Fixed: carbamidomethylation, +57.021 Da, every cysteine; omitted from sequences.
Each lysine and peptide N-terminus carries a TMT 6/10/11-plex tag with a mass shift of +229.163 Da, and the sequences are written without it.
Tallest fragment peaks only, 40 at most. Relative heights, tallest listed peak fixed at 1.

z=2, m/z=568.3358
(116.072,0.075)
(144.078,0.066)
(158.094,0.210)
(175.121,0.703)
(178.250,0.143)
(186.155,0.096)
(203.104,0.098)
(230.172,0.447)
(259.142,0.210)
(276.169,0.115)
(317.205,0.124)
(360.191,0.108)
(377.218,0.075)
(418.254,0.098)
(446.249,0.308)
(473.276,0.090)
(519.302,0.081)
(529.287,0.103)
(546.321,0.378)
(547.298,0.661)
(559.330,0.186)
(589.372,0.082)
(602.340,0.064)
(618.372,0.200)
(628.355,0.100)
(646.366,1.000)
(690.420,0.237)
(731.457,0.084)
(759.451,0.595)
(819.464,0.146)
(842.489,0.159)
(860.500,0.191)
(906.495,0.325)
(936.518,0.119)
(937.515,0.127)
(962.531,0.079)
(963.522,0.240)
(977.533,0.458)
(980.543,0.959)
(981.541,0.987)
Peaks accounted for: 158.094 [y1-17]; 175.121 [y1]; 203.104 [int(TT)]; 230.172 [tag ion]; 259.142 [y2-17]; 276.169 [y2]; 317.205 [b1]; 360.191 [y3-17]; 377.218 [y3]; 418.254 [a2]; 446.249 [b2]; 473.276 [y4-17]; 519.302 [a3]; 529.287 [b3-18]; 547.298 [b3]; 559.330 [precursor-18^2]; 589.372 [y5]; 618.372 [a4]; 628.355 [b4-18]; 646.366 [b4]; 690.420 [y6]; 731.457 [a5]; 759.451 [b5]; 819.464 [y7]; 842.489 [b6-18]; 860.500 [b6]
Hits:
1) SETVLTTR | 0.99
Calculated mass: 1134.6447 Da
Precursor mass error: +10.8 ppm
Share of listed intensity explained: 61%
Bond coverage: 7 of 7
From protein: LPXTG-motif cell wall anchor domain protein (Dhaf_4303, B8FUN8)
Location: 1582-1589
Organism: Desulfitobacterium hafniense

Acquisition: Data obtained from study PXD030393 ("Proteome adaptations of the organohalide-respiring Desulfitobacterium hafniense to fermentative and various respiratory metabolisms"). The sample under study is from Desulfitobacterium hafniense DCB-2. Conditions of this sample: strain: DCB-2; material: cells; extract: OFF-Gel peptide fraction; fraction: 08. The protease here was trypsin. The instrument was Orbitrap Fusion Lumos, and the fragmentation method was HCD.